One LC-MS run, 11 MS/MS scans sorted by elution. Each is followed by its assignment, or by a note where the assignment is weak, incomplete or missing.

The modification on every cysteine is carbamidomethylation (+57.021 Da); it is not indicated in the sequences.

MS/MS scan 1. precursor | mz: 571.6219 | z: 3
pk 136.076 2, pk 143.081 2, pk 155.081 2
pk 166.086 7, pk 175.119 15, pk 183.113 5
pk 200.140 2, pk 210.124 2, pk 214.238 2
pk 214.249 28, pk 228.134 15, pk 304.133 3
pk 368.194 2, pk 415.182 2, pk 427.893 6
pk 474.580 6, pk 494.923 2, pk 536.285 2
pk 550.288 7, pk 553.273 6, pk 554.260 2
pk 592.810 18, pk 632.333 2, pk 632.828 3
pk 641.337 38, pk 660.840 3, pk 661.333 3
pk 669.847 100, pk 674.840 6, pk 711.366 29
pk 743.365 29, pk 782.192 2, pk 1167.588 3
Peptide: AGVM[Oxidation]GPP[Oxidation]GSRGASGPAGVR, 40%
Matched peaks:
* 155.08 = int(GP)
* 175.12 = y1
* 200.14 = a3
* 210.12 = b3-H2O
* 228.13 = b3
* 304.13 = int(GVM[Oxidation])
* 368.19 = b5-CH4SO
* 536.29 = y12^2
* 550.29 = precursor-CH4SO^3
* 592.81 = y13^2
* 632.33 = y14-H2O^2
* 632.83 = y14-NH3^2
* 641.34 = y14^2
* 660.84 = y15-H2O^2
* 661.33 = y15-NH3^2
* 669.85 = y15^2
* 711.37 = y16-CH4SO^2
* 743.37 = y16^2
* 1167.59 = y13-NH3

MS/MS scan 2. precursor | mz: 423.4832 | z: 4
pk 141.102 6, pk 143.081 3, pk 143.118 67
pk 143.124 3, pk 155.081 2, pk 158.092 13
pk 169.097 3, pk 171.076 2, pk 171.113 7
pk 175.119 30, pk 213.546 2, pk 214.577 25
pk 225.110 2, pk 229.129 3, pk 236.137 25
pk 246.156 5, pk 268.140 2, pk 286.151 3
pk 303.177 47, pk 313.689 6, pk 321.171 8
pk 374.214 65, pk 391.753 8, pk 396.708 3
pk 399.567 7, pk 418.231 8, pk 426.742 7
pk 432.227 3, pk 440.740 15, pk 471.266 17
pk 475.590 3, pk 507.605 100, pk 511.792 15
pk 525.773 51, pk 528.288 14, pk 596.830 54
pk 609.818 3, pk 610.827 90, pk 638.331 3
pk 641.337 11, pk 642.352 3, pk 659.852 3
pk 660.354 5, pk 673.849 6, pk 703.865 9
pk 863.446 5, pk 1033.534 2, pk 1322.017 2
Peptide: GLPGERGRVGAP[Oxidation]GPAGAR, 40%
Matched peaks:
* 141.10 = int(PA-CO)
* 143.08 = int(P[Oxidation]G-CO)
* 143.12 = a2
* 155.08 = int(PG)
* 158.09 = y1-NH3
* 169.10 = int(PA)
* 171.08 = int(P[Oxidation]G)
* 171.11 = b2
* 175.12 = y1
* 229.13 = y2-NH3
* 236.14 = y5^2
* 246.16 = y2
* 286.15 = y3-NH3
* 303.18 = y3
* 321.17 = y7^2
* 374.21 = y4
* 471.27 = y5
* 507.61 = y16^3
* 528.29 = y6
* 610.83 = b13^2
* 641.34 = y7
* 703.87 = y15-NH3^2

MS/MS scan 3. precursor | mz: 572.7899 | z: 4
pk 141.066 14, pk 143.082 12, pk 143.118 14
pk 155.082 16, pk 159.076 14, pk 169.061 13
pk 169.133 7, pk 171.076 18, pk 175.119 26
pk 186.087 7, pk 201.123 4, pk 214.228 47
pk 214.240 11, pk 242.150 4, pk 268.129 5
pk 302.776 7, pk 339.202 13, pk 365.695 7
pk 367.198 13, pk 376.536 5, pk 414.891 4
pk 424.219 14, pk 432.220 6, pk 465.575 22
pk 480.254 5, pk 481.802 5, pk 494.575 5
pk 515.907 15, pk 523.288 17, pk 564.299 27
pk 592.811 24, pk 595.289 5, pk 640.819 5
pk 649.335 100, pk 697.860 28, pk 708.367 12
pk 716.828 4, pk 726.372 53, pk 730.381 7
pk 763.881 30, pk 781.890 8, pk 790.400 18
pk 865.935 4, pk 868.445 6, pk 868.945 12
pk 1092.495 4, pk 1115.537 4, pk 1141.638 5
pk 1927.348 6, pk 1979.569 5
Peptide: GEP[Oxidation]GPVGVQGPP[Oxidation]GPAGEEGKRGAR, 35%
Matched peaks:
* 143.08 = int(P[Oxidation]G-CO)
* 155.08 = int(GP)
* 159.08 = a2
* 169.06 = b2-H2O
* 171.08 = int(P[Oxidation]G)
* 175.12 = y1
* 186.09 = int(QG)
* 268.13 = int(P[Oxidation]GP)
* 367.20 = int(P[Oxidation]GPV)
* 376.54 = y11^3
* 424.22 = int(P[Oxidation]GPVG)
* 465.58 = y14^3
* 480.25 = y9^2
* 523.29 = int(P[Oxidation]GPVGV)
* 564.30 = y11^2
* 592.81 = y12^2
* 640.82 = y13-NH3^2
* 649.34 = y13^2
* 697.86 = y14^2
* 726.37 = y15^2
* 781.89 = y16-NH3^2
* 790.40 = y16^2
* 868.45 = y18^2
* 868.95 = y18^2 isotope

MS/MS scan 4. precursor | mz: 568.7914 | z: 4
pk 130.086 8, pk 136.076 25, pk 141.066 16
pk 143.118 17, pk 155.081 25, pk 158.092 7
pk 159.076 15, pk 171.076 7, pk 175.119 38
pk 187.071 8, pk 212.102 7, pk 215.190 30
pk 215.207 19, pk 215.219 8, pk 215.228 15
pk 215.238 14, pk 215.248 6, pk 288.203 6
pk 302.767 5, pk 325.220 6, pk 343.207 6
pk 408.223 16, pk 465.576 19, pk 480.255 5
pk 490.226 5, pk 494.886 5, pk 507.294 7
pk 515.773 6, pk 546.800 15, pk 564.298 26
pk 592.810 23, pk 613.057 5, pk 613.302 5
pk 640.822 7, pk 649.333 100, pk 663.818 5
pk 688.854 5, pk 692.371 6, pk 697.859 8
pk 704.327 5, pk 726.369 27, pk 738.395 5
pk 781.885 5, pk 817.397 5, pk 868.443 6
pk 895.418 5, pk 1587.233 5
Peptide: GEPGPVGVQGPP[Oxidation]GPAGEEGKRGAR, 40%
Matched peaks:
* 155.08 = int(PG)
* 158.09 = y1-NH3
* 159.08 = a2
* 171.08 = int(P[Oxidation]G)
* 175.12 = y1
* 187.07 = b2
* 408.22 = int(PGPVG)
* 465.58 = y14^3
* 480.26 = y9^2
* 507.29 = int(PGPVGV)
* 515.77 = y10^2
* 564.30 = y11^2
* 592.81 = y12^2
* 640.82 = y13-NH3^2
* 649.33 = y13^2
* 688.85 = y14-H2O^2
* 697.86 = y14^2
* 726.37 = y15^2
* 781.89 = y16-NH3^2
* 868.44 = y18^2

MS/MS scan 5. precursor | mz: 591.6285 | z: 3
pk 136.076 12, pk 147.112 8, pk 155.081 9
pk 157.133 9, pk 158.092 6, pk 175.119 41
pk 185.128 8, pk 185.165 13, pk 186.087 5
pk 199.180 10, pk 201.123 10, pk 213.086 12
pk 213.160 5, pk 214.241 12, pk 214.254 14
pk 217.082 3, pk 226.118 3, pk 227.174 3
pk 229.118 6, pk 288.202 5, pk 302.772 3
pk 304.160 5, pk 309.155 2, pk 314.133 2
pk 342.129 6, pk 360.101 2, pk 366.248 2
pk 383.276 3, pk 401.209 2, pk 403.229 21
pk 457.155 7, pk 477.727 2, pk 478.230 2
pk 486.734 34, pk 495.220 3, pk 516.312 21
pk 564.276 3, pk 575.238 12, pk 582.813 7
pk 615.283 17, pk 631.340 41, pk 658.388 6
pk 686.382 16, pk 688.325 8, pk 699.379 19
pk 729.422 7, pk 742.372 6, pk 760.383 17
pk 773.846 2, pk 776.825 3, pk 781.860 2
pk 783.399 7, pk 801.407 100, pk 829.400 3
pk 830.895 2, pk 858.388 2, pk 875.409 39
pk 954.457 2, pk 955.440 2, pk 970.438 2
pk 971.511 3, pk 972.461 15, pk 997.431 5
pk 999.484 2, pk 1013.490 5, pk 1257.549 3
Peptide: IIRSSEDPN[Deamidated]EDIVER, 99%
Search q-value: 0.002
Matched peaks:
* 158.09 = y1-NH3
* 175.12 = y1
* 185.17 = int(IV-CO)
* 199.18 = a2
* 201.12 = int(DI-CO)
* 213.09 = int(DP)
* 213.16 = int(IV)
* 217.08 = int(SE)
* 227.17 = b2
* 229.12 = int(DI)
* 304.16 = y2
* 342.13 = int(EDP)
* 360.10 = int(N[Deamidated]ED)
* 366.25 = b3-NH3
* 383.28 = b3
* 401.21 = b7^2
* 403.23 = y3
* 457.16 = int(EDPN[Deamidated])
* 477.73 = y8-H2O^2
* 478.23 = y8-H2O^2 isotope
* 486.73 = y8^2
* 516.31 = y4
* 631.34 = y5
* 658.39 = a6
* 686.38 = b6
* 742.37 = y6-H2O
* 760.38 = y6
* 773.85 = y13^2
* 783.40 = b7-H2O
* 801.41 = b7
* 858.39 = y7-NH3
* 875.41 = y7
* 954.46 = y8-H2O
* 955.44 = y8-NH3
* 972.46 = y8
* 1013.49 = b9
* 1257.55 = b11

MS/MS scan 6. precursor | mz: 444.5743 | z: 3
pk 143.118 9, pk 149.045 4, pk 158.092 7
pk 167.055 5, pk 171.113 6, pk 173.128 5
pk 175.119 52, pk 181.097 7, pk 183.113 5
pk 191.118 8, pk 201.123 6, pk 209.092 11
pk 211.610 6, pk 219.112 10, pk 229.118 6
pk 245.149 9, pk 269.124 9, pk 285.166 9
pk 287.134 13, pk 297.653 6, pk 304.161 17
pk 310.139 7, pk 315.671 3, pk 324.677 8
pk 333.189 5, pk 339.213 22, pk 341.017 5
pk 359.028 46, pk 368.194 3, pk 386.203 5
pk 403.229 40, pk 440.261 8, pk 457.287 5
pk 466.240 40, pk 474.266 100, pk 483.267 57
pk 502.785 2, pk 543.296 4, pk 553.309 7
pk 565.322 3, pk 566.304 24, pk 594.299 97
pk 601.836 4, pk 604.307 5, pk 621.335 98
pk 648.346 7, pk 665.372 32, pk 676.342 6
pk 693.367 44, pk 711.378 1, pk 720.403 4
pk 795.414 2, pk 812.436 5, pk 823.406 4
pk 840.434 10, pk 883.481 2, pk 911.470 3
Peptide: EPTRQVFAVQ[Deamidated]R, 99%
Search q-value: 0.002
Matched peaks:
* 143.12 = int(AV-CO)
* 158.09 = y1-NH3
* 171.11 = int(AV)
* 175.12 = y1
* 191.12 = int(FA-CO)
* 201.12 = int(VQ[Deamidated]-CO)
* 209.09 = b2-H2O
* 219.11 = int(FA)
* 229.12 = int(VQ[Deamidated])
* 285.17 = int(RQ)
* 287.13 = y2-NH3
* 297.65 = b5-H2O^2
* 304.16 = y2
* 310.14 = b3-H2O
* 386.20 = y3-NH3
* 403.23 = y3
* 466.24 = b4-H2O
* 474.27 = y4
* 483.27 = int(PTRQ)
* 502.79 = y8^2
* 553.31 = y9^2
* 594.30 = b5-H2O
* 601.84 = y10^2
* 604.31 = y5-NH3
* 621.34 = y5
* 693.37 = b6-H2O
* 711.38 = b6
* 720.40 = y6
* 840.43 = b7-H2O
* 911.47 = b8-H2O

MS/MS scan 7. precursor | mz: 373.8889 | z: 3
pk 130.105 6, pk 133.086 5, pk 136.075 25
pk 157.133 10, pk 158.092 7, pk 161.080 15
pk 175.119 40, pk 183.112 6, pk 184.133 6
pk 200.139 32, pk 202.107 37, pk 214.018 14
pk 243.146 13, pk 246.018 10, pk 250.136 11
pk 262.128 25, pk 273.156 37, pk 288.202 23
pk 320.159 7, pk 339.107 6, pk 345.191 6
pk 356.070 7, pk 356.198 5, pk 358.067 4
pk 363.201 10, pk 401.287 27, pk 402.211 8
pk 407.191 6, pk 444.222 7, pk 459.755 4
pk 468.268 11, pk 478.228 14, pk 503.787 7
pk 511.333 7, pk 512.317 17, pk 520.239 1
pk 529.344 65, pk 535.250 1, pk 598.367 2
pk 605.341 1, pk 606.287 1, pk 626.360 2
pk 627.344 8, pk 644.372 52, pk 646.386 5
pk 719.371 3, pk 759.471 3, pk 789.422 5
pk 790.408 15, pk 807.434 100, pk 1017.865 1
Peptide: LAKYN[Deamidated]QLLR, 99%
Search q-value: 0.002
Matched peaks:
* 136.08 = Imm-Y
* 157.13 = a2
* 158.09 = y1-NH3
* 175.12 = y1
* 200.14 = int(AK)
* 288.20 = y2
* 363.20 = int(AKY)
* 401.29 = y3
* 407.19 = int(KYN[Deamidated])
* 459.76 = y7-NH3^2
* 468.27 = y7^2
* 478.23 = int(AKYN[Deamidated])
* 503.79 = y8^2
* 511.33 = y4-H2O
* 512.32 = y4-NH3
* 520.24 = int(YN[Deamidated]QL)
* 529.34 = y4
* 535.25 = int(KYN[Deamidated]Q)
* 627.34 = y5-NH3
* 644.37 = y5
* 719.37 = b6
* 790.41 = y6-NH3
* 807.43 = y6

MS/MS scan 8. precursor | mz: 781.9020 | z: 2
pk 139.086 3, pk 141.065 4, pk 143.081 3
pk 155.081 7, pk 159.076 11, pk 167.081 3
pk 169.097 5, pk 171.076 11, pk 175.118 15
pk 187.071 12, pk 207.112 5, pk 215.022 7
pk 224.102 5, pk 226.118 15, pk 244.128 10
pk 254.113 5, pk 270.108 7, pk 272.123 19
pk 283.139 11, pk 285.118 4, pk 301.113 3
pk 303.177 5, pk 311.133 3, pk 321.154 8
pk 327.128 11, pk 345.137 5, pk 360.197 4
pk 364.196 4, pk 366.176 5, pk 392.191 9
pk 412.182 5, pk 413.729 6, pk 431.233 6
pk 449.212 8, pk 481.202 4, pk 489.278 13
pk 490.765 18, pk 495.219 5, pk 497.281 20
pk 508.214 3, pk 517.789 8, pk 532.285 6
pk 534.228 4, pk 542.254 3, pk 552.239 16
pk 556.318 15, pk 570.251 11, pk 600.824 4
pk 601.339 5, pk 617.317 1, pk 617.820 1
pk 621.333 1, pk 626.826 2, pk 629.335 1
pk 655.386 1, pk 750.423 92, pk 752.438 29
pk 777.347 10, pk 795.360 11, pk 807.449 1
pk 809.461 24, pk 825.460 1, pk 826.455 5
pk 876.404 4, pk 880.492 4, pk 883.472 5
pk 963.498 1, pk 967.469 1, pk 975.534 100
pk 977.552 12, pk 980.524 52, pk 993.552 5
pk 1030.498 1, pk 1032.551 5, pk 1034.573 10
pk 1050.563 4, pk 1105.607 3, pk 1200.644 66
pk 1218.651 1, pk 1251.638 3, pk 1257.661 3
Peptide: GETGPAGP[Oxidation]AGPVGPVGAR, 60%; or GETGP[Oxidation]AGPAGPVGPVGAR, 15%
The peaks do not settle the modification site.
Matched peaks, taking the likeliest candidate:
* 159.08 = a2
* 175.12 = y1
* 187.07 = b2
* 226.12 = int(GPA)
* 270.11 = b3-H2O
* 283.14 = int(GPAG)
* 303.18 = y3
* 327.13 = b4-H2O
* 345.14 = b4
* 495.22 = b6-H2O
* 497.28 = y11^2
* 542.25 = a7
* 552.24 = b7-H2O
* 556.32 = y6
* 570.25 = b7
* 655.39 = y7
* 752.44 = y8
* 809.46 = y9
* 880.49 = y10
* 993.55 = y11
* 1050.56 = y12
* 1218.65 = y14

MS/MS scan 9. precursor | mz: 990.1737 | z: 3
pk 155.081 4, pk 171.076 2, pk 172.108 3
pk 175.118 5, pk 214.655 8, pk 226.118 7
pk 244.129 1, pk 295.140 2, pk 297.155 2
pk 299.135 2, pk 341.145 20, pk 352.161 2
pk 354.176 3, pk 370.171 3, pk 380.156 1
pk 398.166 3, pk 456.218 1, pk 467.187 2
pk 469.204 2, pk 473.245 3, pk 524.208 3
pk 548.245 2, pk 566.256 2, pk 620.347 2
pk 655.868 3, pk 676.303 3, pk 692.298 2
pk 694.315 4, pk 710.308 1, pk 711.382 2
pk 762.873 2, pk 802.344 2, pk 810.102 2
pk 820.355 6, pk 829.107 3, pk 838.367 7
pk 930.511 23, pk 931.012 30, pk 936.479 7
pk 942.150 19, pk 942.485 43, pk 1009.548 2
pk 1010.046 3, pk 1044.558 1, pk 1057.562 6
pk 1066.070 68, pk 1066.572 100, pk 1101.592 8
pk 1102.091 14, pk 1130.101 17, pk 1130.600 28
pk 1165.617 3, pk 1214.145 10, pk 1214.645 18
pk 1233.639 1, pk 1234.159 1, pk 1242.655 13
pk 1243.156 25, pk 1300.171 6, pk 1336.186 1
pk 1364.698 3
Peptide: GSPGADGPAGAP[Oxidation]GTPGPQGIAGQRGVVGLP[Oxidation]GQR, 40%
Matched peaks:
* 175.12 = y1
* 226.12 = int(PGA)
* 297.16 = int(PAGA)
* 299.14 = b4
* 341.15 = int(PGAD)
* 352.16 = b5-H2O
* 370.17 = b5
* 398.17 = int(PGADG)
* 456.22 = y4-NH3
* 467.19 = b6-H2O
* 473.25 = y4
* 524.21 = b7-H2O
* 620.35 = y12^2
* 655.87 = y13^2
* 692.30 = b9-H2O
* 710.31 = b9
* 820.36 = b11-H2O
* 838.37 = b11
* 930.51 = y19^2
* 931.01 = y19^2 isotope
* 942.15 = y31^3
* 942.49 = y31^3 isotope
* 1009.55 = y21^2
* 1010.05 = y21^2 isotope
* 1057.56 = y22-NH3^2
* 1066.07 = y22^2
* 1066.57 = y22^2 isotope
* 1101.59 = y23^2
* 1102.09 = y23^2 isotope
* 1130.10 = y24^2
* 1130.60 = y24^2 isotope
* 1165.62 = y25^2
* 1214.15 = y26^2
* 1214.65 = y26^2 isotope
* 1233.64 = y27-H2O^2
* 1242.66 = y27^2
* 1243.16 = y27^2 isotope
* 1300.17 = y28^2

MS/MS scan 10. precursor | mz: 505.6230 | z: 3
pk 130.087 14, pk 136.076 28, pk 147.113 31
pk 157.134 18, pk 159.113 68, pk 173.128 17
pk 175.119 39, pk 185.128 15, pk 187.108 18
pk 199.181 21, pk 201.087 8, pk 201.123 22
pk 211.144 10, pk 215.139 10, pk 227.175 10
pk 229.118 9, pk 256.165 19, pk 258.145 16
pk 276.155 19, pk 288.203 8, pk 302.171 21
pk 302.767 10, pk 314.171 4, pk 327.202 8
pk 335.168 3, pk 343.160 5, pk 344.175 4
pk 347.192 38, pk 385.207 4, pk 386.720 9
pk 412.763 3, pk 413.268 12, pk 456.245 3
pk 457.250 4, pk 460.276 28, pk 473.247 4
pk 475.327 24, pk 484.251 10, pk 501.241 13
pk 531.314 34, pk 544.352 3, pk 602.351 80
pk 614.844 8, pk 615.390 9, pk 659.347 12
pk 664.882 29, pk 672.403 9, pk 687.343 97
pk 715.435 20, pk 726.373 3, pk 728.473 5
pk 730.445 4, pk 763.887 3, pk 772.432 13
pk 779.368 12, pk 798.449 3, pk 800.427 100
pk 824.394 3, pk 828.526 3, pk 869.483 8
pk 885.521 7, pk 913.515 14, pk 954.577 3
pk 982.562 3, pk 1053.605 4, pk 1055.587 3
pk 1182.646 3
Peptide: none found

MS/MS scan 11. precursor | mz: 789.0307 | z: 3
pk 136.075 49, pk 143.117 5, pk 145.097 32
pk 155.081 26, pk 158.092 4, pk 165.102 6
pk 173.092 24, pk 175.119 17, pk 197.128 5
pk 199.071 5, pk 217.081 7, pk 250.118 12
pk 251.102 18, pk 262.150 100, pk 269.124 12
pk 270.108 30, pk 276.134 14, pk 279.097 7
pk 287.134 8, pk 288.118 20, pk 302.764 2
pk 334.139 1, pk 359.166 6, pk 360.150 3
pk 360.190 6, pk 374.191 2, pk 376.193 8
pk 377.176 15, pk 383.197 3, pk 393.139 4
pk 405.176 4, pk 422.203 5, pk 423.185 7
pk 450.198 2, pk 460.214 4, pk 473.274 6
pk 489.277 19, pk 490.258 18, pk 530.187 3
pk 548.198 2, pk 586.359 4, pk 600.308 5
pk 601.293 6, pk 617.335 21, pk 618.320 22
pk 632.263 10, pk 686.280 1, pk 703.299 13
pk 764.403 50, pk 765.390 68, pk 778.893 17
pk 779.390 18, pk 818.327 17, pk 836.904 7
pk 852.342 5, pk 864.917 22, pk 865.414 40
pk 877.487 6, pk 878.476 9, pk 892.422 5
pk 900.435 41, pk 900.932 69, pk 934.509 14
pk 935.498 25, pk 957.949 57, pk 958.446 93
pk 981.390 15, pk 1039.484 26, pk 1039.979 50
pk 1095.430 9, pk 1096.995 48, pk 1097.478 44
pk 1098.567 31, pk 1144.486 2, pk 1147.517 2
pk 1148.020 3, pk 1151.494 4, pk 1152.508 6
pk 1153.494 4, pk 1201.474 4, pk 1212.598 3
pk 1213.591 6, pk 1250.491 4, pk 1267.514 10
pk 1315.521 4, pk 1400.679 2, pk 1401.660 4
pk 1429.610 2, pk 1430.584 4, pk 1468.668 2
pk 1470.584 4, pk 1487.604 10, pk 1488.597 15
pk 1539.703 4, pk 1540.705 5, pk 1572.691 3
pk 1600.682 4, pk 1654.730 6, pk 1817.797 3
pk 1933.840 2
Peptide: ATNYN[Deamidated]AGDRSTDYGIFQIN[Deamidated]SR, 90%; or ATNYN[Deamidated]AGDRSTDYGIFQ[Deamidated]INSR, 5%
The peaks do not settle the modification site.
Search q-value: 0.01
Matched peaks, taking the likeliest candidate:
* 136.08 = Imm-Y
* 145.10 = a2
* 155.08 = b2-H2O
* 158.09 = y1-NH3
* 173.09 = b2
* 175.12 = y1
* 199.07 = int(TD-H2O)
* 217.08 = int(TD)
* 251.10 = int(YN[Deamidated]-CO)
* 262.15 = y2
* 269.12 = b3-H2O
* 270.11 = b3-NH3
* 276.13 = int(FQ)
* 279.10 = int(YN[Deamidated])
* 287.13 = b3
* 359.17 = y3-H2O
* 360.15 = y3-NH3
* 374.19 = y6-H2O^2
* 377.18 = y3
* 383.20 = y6^2
* 393.14 = int(NYN[Deamidated])
* 422.20 = a4
* 450.20 = b4
* 460.21 = int(DRST)
* 490.26 = y4
* 548.20 = b5-NH3
* 600.31 = y5-H2O
* 601.29 = y5-NH3
* 618.32 = y5
* 765.39 = y6
* 779.39 = y13^2
* 836.90 = y14^2
* 865.41 = y15^2
* 878.48 = y7
* 892.42 = y16-NH3^2
* 900.93 = y16^2
* 935.50 = y8
* 958.45 = y17^2
* 1039.98 = y18^2
* 1097.00 = y19^2
* 1098.57 = y9
* 1147.52 = y20^2
* 1148.02 = y20^2 isotope
* 1152.51 = b11
* 1213.59 = y10
* 1250.49 = b12-NH3
* 1267.51 = b12
* 1401.66 = y12
* 1430.58 = b13
* 1470.58 = b14-NH3
* 1487.60 = b14
* 1488.60 = b14 isotope
* 1572.69 = a15
* 1600.68 = b15

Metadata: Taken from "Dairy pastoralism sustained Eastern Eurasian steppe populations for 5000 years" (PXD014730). This one is from Homo sapiens. Ancient dental calculus from individuals at archaeological sites in the Eastern Eurasian steppe was analysed by shotgun proteomics to detect dietary milk proteins. The aim was to date the onset of ruminant and horse dairying across about 5000 years. Conditions of this sample: material: dental calculus; extract: demineralized, SP3 protein extraction. enzyme=trypsin. Data were collected on Q Exactive.